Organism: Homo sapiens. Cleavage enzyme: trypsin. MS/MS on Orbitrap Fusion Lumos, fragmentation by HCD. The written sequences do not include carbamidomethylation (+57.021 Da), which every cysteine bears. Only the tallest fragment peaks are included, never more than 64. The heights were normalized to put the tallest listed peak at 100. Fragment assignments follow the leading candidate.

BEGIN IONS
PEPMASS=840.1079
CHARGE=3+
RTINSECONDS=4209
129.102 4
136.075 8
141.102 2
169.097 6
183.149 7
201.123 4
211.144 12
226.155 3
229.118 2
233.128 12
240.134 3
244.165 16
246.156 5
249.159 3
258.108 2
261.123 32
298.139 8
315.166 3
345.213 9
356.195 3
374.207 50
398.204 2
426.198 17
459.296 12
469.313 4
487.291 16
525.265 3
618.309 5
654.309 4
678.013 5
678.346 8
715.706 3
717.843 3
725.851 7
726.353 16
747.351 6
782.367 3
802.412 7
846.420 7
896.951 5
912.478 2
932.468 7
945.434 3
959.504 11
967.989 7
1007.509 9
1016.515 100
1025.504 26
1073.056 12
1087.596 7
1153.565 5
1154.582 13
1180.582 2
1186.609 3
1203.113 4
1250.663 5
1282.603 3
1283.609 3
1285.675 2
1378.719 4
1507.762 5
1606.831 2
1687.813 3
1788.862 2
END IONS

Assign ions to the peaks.
244.165,y2 +PK
345.213,y3 +T
618.309,y6 +SAD
747.351,y7 +E
846.420,y8 +V
959.504,y9 +L
1087.596,y10 +K
1250.663,y11 +Y
1378.719,y12 +Q
1507.762,y13 +E
1606.831,y14 +V
896.951,y16^2 +GE
932.468,y17^2 +A
967.989,y18^2 +A
1016.515,y19^2 +P
1073.056,y20^2 +L
715.706,y20^3
1154.582,y21^2 +Y
1203.113,y22^2 +P
802.412,y22^3
211.144,b2 +IP
374.207,b3 +Y
487.291,b4 +L
912.478,b9
1186.609,b22^2
129.102,y1-H2O
226.155,y2-H2O
1007.509,y19-H2O^2
356.195,b3-H2O
183.149,a2
459.296,a4
141.102,int PA-CO
169.097,int PA
201.123,int EV-CO
229.118,int EV
233.128,int PY-CO
240.134,int PAA
258.108,int EQ
261.123,int PY
426.198,int PAAGE
525.265,int PAAGEV
136.075,Y immonium

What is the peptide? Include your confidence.
IPYLPAAGEVEQYKLVESADTPK, secure, 99%